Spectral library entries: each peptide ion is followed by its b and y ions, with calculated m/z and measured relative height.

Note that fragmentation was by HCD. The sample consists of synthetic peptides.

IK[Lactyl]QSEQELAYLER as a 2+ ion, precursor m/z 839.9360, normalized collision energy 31
- 175.119 Th, 67 "y1"
- 304.162 Th, 8 "y2"
- 314.207 Th, 100 "b2"
- 417.246 Th, 13 "y3"
- 442.266 Th, 31 "b3"
- 580.309 Th, 24 "y4"
- 619.307 Th, 2 "y10^2"
- 651.346 Th, 47 "y5"
- 658.341 Th, 8 "b5"
- 683.336 Th, 11 "y11^2"
- 764.430 Th, 17 "y6"
- 893.473 Th, 15 "y7"
- 915.442 Th, 4 "b7"
- 1021.531 Th, 34 "y8"
- 1099.563 Th, 4 "b9"
- 1150.574 Th, 20 "y9"
- 1237.606 Th, 85 "y10"
- 1365.664 Th, 64 "y11"
- 1565.781 Th, 7 "y12"

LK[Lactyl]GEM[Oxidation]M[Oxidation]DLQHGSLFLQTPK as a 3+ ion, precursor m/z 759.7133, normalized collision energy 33
- 147.113 Th, 16 "y1"
- 244.166 Th, 100 "y2"
- 314.207 Th, 45 "b2"
- 345.213 Th, 30 "y3"
- 371.229 Th, 15 "b3"
- 455.188 Th, 6 "b7^2"
- 473.272 Th, 8 "y4"
- 500.271 Th, 3 "b4"
- 564.314 Th, 19 "y10^2"
- 586.356 Th, 9 "y5"
- 684.885 Th, 8 "y12^2"
- 716.316 Th, 2 "b12^2"
- 733.424 Th, 11 "y6"
- 742.399 Th, 7 "y13^2"
- 846.392 Th, 7 "b14^2"
- 846.508 Th, 7 "y7"
- 889.434 Th, 5 "y15^2"
- 909.369 Th, 5 "b7"
- 933.540 Th, 12 "y8"
- 953.956 Th, 3 "y16^2"
- 982.466 Th, 38 "y17^2"
- 990.562 Th, 43 "y9"
- 1082.524 Th, 4 "y18^2"
- 1127.621 Th, 42 "y10"
- 1255.679 Th, 11 "y11"
- 1368.763 Th, 3 "y12"

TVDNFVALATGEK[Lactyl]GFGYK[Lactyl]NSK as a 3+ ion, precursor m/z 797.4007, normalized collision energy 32
- 147.113 Th, 9 "y1"
- 201.123 Th, 22 "b2"
- 234.145 Th, 25 "y2"
- 316.150 Th, 22 "b3"
- 348.188 Th, 10 "y3"
- 548.304 Th, 32 "y4"
- 577.262 Th, 26 "b5"
- 676.330 Th, 6 "b6"
- 711.367 Th, 36 "y5"
- 747.367 Th, 14 "b7"
- 768.389 Th, 59 "y6"
- 915.457 Th, 43 "y7"
- 931.488 Th, 6 "b9"
- 972.479 Th, 100 "y8"
- 1172.595 Th, 38 "y9"
- 1358.659 Th, 6 "y11"
- 1459.706 Th, 11 "y12"

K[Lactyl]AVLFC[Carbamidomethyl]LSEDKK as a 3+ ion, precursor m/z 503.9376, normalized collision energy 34
- 147.113 Th, 14 "y1"
- 272.160 Th, 29 "b2"
- 275.208 Th, 54 "y2"
- 303.658 Th, 9 "y5^2"
- 316.194 Th, 5 "b5^2"
- 360.200 Th, 2 "y6^2"
- 371.229 Th, 95 "b3"
- 390.235 Th, 21 "y3"
- 484.313 Th, 60 "b4"
- 519.277 Th, 13 "y4"
- 606.309 Th, 100 "y5"
- 631.381 Th, 26 "b5"
- 719.393 Th, 58 "y6"

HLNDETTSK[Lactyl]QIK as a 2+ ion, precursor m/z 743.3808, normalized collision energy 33
- 147.113 Th, 17 "y1"
- 251.150 Th, 95 "b2"
- 260.197 Th, 14 "y2"
- 365.193 Th, 6 "b3"
- 388.255 Th, 10 "y3"
- 480.220 Th, 16 "b4"
- 549.757 Th, 1 "b9^2"
- 588.372 Th, 11 "y4"
- 609.263 Th, 10 "b5"
- 613.786 Th, 1 "b10^2"
- 618.309 Th, 2 "y10^2"
- 670.328 Th, 1 "b11^2"
- 674.851 Th, 1 "y11^2"
- 675.404 Th, 14 "y5"
- 710.310 Th, 6 "b6"
- 776.451 Th, 13 "y6"
- 811.358 Th, 9 "b7"
- 877.499 Th, 16 "y7"
- 898.390 Th, 11 "b8"
- 1006.542 Th, 19 "y8"
- 1098.506 Th, 13 "b9"
- 1121.568 Th, 20 "y9"
- 1226.565 Th, 26 "b10"
- 1235.611 Th, 100 "y10"
- 1339.649 Th, 6 "b11"
- 1348.695 Th, 37 "y11"

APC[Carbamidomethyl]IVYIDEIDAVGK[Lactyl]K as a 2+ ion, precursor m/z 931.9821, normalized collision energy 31
- 147.113 Th, 46 "y1"
- 169.097 Th, 38 "b2"
- 347.229 Th, 12 "y2"
- 404.250 Th, 33 "y3"
- 503.319 Th, 15 "y4"
- 574.356 Th, 25 "y5"
- 689.383 Th, 26 "y6"
- 711.380 Th, 6 "y12^2"
- 802.467 Th, 7 "y7"
- 847.937 Th, 1 "y14^2"
- 858.929 Th, 7 "b15^2"
- 931.509 Th, 100 "y8"
- 1046.536 Th, 29 "y9"
- 1061.497 Th, 2 "b9"
- 1159.620 Th, 24 "y10"
- 1174.581 Th, 1 "b10"
- 1322.684 Th, 21 "y11"
- 1360.645 Th, 5 "b12"
- 1421.752 Th, 19 "y12"
- 1534.836 Th, 5 "y13"

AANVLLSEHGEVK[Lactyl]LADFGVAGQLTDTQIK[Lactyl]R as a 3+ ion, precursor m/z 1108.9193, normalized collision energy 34
- 175.119 Th, 100 "y1"
- 257.124 Th, 28 "b3"
- 356.193 Th, 13 "b4"
- 375.235 Th, 22 "y2"
- 717.425 Th, 39 "y5"
- 832.452 Th, 23 "y6"
- 933.500 Th, 50 "y7"
- 935.495 Th, 13 "b9"
- 1046.584 Th, 39 "y8"
- 1121.559 Th, 27 "b11"
- 1174.643 Th, 15 "y9"
- 1220.627 Th, 33 "b12"
- 1231.664 Th, 81 "y10"
- 1302.701 Th, 73 "y11"
- 1304.666 Th, 12 "b25^2"
- 1420.743 Th, 29 "b13"
- 1458.791 Th, 18 "y13"
- 1533.827 Th, 14 "b14"
- 1605.859 Th, 13 "y14"
- 1719.891 Th, 12 "b16"
- 1720.886 Th, 11 "y15"

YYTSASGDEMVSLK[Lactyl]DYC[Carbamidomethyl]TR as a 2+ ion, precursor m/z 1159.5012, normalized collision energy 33
- 175.119 Th, 39 "y1"
- 276.167 Th, 23 "y2"
- 327.134 Th, 100 "b2"
- 428.182 Th, 35 "b3"
- 515.214 Th, 6 "b4"
- 586.251 Th, 8 "b5"
- 673.283 Th, 3 "b6"
- 845.331 Th, 3 "b8"
- 974.374 Th, 7 "b9"
- 1105.414 Th, 4 "b10"
- 1645.720 Th, 35 "y13"